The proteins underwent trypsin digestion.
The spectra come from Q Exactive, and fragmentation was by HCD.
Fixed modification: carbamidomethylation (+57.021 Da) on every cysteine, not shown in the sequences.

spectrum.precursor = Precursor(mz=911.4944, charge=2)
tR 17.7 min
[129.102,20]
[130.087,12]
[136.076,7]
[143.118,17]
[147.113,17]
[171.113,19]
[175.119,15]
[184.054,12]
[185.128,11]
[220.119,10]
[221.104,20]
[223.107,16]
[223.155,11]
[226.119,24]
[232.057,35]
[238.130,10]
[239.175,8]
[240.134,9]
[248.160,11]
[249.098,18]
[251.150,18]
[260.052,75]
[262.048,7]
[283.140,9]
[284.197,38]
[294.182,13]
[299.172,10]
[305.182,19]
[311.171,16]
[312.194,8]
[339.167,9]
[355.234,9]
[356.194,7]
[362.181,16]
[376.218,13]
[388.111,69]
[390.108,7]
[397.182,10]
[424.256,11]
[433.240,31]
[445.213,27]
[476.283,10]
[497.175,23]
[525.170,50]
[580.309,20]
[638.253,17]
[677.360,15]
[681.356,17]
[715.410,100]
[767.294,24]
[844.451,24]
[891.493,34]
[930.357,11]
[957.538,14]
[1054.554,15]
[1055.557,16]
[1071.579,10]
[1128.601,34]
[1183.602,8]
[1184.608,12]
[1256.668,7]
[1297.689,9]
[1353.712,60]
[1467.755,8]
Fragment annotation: {"y1": 175.119, "y4": 476.283, "y7": 715.410, "y8": 844.451, "y9": 957.538, "y10": 1071.579, "y11": 1128.601, "y12": 1256.668, "y13": 1353.712, "y13^2": 677.360, "y14": 1467.755, "b2": 171.113, "b3": 284.197, "b4": 355.234, "y10-NH3": 1054.554, "a2": 143.118, "internal PAA": 240.134, "internal ANP": 283.140, "internal LAN": 299.172, "internal NPQG": 397.182, "y10-NH3+i": 1055.557}
Peptide call: GILANPQGNLEPAATSLR
Confidence: very high
PTMs: none
Chemical formula: C78H132N24O26
Calculated mass: 1820.9745 Da
Precursor mass error: -0.1 ppm
Residues the ladder does not order: G1-I2, P12-A14, T15-L17